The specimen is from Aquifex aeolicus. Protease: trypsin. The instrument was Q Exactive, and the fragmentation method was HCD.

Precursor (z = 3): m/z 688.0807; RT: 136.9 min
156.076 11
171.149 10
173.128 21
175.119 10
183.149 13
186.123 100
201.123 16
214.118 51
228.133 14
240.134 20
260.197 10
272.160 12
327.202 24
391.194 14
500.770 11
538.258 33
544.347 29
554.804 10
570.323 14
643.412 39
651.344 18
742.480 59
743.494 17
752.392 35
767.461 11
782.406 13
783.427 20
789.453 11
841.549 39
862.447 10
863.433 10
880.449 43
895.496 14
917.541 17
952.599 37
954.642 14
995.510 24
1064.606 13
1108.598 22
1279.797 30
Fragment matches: a2 (186.12), b2 (214.12), internal NI (228.13), y2 (260.20), b3 (327.20), y5 (544.35), b10^2 (554.80), y6 (643.41), y7 (742.48), y8 (841.55), y9 (954.64), b9 (995.51), b10 (1108.60), y12 (1279.80)
Top hit: [Carbamidomethyl]-GVIAEKQPDILVVVGNILK
ID confidence: 0.70